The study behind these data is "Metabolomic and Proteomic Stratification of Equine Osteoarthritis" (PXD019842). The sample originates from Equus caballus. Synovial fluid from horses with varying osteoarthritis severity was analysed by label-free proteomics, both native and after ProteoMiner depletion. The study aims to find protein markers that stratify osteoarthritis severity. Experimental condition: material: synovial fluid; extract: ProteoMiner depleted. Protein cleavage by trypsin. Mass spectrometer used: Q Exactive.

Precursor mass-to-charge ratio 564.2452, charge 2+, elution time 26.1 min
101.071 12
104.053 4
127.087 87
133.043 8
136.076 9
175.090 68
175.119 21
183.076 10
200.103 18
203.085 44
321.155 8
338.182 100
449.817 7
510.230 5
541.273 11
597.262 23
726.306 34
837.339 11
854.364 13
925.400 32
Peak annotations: 338.18 [y2] | 175.09 [a2] | 203.09 [b2] | 726.31 [y6] | 925.40 [y8] | 597.26 [y5] | 175.12 [y1] | 200.10 [AQ internal] | 854.36 [y7] | 101.07 [imm. Q] | 837.34 [y7-NH3] | 136.08 [imm. Y] | 321.16 [y2-NH3] | 510.23 [y4] | 104.05 [imm. M]
What it could be:
- AMAQESGDYR (0.99)
Mods: none; Precursor mass error: +4.0 ppm; Matched intensity: 77%; Cleavages seen: 7 of 9; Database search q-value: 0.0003; Source protein: C4a anaphylatoxin (LOC100059239, A0A9L0R7H5); Protein positions: 1219-1228; Precursor neutral mass: 1126.476 Da